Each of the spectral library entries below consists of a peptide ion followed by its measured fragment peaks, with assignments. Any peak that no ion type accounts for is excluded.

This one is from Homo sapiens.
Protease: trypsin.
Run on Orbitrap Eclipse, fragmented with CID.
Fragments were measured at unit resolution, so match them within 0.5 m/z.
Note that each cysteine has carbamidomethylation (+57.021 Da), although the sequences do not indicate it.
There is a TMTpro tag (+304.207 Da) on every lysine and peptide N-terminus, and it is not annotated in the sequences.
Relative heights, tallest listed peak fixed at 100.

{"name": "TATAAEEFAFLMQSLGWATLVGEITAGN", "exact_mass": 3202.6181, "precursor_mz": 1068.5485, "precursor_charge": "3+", "msms": [[362.13, 5, "y4"], [475.21, 2, "y5"], [661.25, 19, "y7"], [662.19, 5, "y7 isotope"], [729.02, 22, "b11^2+"], [760.37, 15, "y8"], [761.34, 9, "y8 isotope"], [794.39, 15, "b12^2+"], [873.47, 4, "y9"], [902.23, 20, "b14^2+"], [949.67, 38, "b15-H2O^2+"], [958.64, 4, "b15^2+"], [974.55, 12, "y10"], [975.66, 5, "y10 isotope"], [978.55, 3, "b7"], [986.91, 17, "b16^2+"], [1028.47, 2, "y11-NH3"], [1045.48, 6, "y11"], [1080.10, 14, "b17^2+"], [1115.74, 18, "b18^2+"], [1125.50, 3, "b8"], [1196.64, 4, "b9"], [1213.83, 83, "b20-H2O^2+"], [1223.12, 9, "b20^2+"], [1231.60, 10, "y12"], [1232.59, 6, "y12 isotope"], [1272.39, 100, "b21^2+"], [1288.59, 7, "y13"], [1289.67, 3, "y13 isotope"], [1343.57, 8, "b10"], [1344.57, 3, "b10 isotope"], [1365.60, 9, "b23^2+"], [1401.61, 2, "y14"], [1422.00, 18, "b24^2+"], [1456.73, 7, "b11"], [1472.71, 10, "b25^2+"], [1498.83, 10, "b26-H2O^2+"], [1587.86, 7, "b12"], [1588.75, 3, "b12 isotope"], [1715.84, 2, "b13"], [1897.94, 2, "b15-H2O"]]}
Posterior probability: 99%

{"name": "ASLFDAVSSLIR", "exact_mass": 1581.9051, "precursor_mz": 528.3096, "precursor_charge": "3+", "msms": [[175.16, 4, "y1"], [288.27, 18, "y2"], [337.86, 2, "y6^2+"], [373.30, 3, "y7^2+"], [376.28, 2, "b1"], [419.80, 17, "b5^2+"], [430.85, 5, "y8^2+"], [455.43, 70, "b6^2+"], [463.38, 2, "b2"], [488.39, 27, "y4"], [489.41, 5, "y4 isotope"], [504.76, 100, "b7^2+ or y9^2+"], [539.37, 9, "b8-H2O^2+"], [548.38, 41, "a3 or b8^2+"], [557.43, 3, "y5-H2O"], [575.41, 80, "y5"], [582.94, 21, "b9-H2O^2+"], [639.57, 52, "b10-H2O^2+"], [648.49, 17, "b10^2+"], [674.48, 25, "y6"], [675.47, 6, "y6 isotope"], [705.11, 35, "b11^2+"], [723.50, 6, "b4"], [745.50, 5, "y7"], [838.54, 7, "b5"], [839.57, 2, "b5 isotope"], [860.51, 5, "y8"], [909.55, 13, "b6"], [910.58, 4, "b6 isotope"]]}
Posterior probability: 99%